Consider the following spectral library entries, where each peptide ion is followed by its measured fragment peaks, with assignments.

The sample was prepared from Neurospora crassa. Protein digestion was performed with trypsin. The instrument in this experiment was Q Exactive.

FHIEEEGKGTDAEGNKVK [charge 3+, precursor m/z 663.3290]
110.07[207] = immonium H
120.08[64] = immonium F
129.10[655] = y1-H2O+
130.09[75] = y1-NH3+
147.11[135] = y1+
166.06[176]
175.12[53]
186.12[93] = int(GK)
212.12[135]
215.14[62] = int(IE-CO)
223.16[72]
226.12[96]
241.08[56] = int(EE-H2O)
243.13[71] = int(IE)
246.18[28] = y2+
251.15[75] = int(HI)
257.14[189] = a2+
259.09[34] = int(EE)
268.11[291]
285.14[999] = b2+
317.19[56]
398.22[227] = b3+
399.23[31]
408.19[22]
545.34[99] = y5+
599.31[22]
674.38[34] = y6+
714.33[22]
745.42[98] = y7+
785.35[30] = b6+
786.88[23] = y15-H2O++
787.37[34] = y15-NH3++
795.88[31] = y15++
852.42[97] = y16++
860.44[63] = y8+
872.41[31]
959.43[23]
961.48[25] = y9+
1018.52[150] = y10+
1203.61[22] = y12+
Certainty: near certain, 99%

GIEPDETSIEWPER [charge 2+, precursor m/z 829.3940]
102.06[249] = immonium E
110.07[154]
120.08[175]
129.10[497]
130.09[136]
136.08[182]
143.12[999] = a2+
147.11[193]
171.11[498] = b2+
175.12[515] = y1+
184.07[132]
185.09[161] = int(PD-CO)
201.12[160] = int(SI)
213.09[307] = int(PD)
227.10[155] = int(EP)
245.08[200] = int(DE)
327.13[205]
342.13[285] = int(EPD)
384.19[183] = y3-NH3+
401.22[595] = y3+
446.20[202]
470.30[128]
474.20[149]
585.27[137]
587.30[647] = y4+
602.29[213]
716.34[358] = y5+
732.40[173]
757.38[123]
845.48[141]
916.45[426] = y7+
974.52[132]
1017.51[237] = y8+
1018.49[121]
1102.57[122]
1146.53[239]
1173.60[142]
1261.56[146]
1358.63[371] = y11+
1359.61[135]
Certainty: very likely, 90%

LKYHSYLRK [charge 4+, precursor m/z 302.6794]
110.07[999] = immonium H
112.09[42] = immonium R-NH3
115.09[39]
119.05[38]
120.08[49]
128.08[37]
129.10[632] = y1-H2O+
130.09[99] = y1-NH3+
136.08[772] = immonium Y
136.09[42]
147.11[116] = y1+
158.09[48]
166.06[78]
175.12[349]
192.61[181]
209.10[39]
223.11[194]
225.10[46] = int(HS)
228.11[122]
247.15[37]
272.17[121]
273.14[134]
284.10[113]
286.15[34]
286.19[100] = y2-NH3+
288.20[249]
329.18[112]
338.18[142]
393.23[187] = y6-H2O++
402.23[185] = y6++
411.21[45]
416.30[231] = y3+
451.27[96]
474.76[79] = y7-H2O++
520.29[34] = int(SYLR)
538.30[246]
579.36[119] = y4+
649.37[39] = y5-NH3+
666.40[370] = y5+
676.37[44]
Certainty: near certain, 99%